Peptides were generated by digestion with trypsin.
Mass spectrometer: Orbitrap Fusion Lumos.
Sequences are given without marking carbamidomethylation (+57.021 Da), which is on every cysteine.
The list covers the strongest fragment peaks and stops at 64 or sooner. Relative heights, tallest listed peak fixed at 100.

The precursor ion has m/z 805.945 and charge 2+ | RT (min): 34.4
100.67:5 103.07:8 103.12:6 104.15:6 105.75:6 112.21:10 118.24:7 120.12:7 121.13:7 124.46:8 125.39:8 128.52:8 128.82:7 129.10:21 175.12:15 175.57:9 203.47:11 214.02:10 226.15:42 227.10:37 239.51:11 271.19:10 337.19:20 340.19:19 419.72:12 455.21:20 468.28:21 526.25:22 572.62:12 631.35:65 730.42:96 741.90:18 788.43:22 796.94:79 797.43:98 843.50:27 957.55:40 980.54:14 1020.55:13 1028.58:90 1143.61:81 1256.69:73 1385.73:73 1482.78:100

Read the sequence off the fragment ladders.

Precursor: m/z 805.945; charge: 2+; neutral mass: 1609.875 Da.

y-ion series, C-terminus onward, starting at 19.018 (water plus a proton):
y1 175.12: +156.10 = R
y ion 631.35: +456.23 = a stretch of undetermined residues
y ion 730.42: +99.07 = V
y ion 843.50: +113.08 = L/I
y ion 957.55: +114.05 = N
y ion 1028.58: +71.03 = A
y ion 1143.61: +115.03 = D
y ion 1256.69: +113.08 = L/I
y ion 1385.73: +129.04 = E
y ion 1482.78: +97.05 = P
Mass difference, last y ion to MH+: 128.10 = K

Beginning at a proton (1.007), read the b ions from the N-terminus:
b2 226.15: +225.14 = a mass that would fit K + P
b4 468.28: +242.13 = a mass that would fit E + L/I, or K + N
b ion 980.54: +512.26 = a stretch of undetermined residues

So far the sequence reads KPELDANLV[456.23 Da]R, with masses in place of the unread parts. Read L as L or I.

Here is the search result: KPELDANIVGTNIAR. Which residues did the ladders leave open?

456.23 Da is GTNIA, whose residues add up to 456.233.
Total: 1609.879 Da calculated, 1609.875 Da from the precursor.

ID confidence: 0.99
Fragment assignments:
  175.12 y1
  631.35 y6
  730.42 y7
  843.50 y8
  957.55 y9
  1028.58 y10
  1143.61 y11
  1256.69 y12
  1385.73 y13
  1482.78 y14
  741.90 y14++
  226.15 b2
  468.28 b4
  980.54 b9
  337.19 b3-H2O
  796.94 prec-H2O++
  797.43 prec-NH3++
  227.10 internal PE
  340.19 internal PEL
  455.21 internal PELD
  526.25 internal PELDA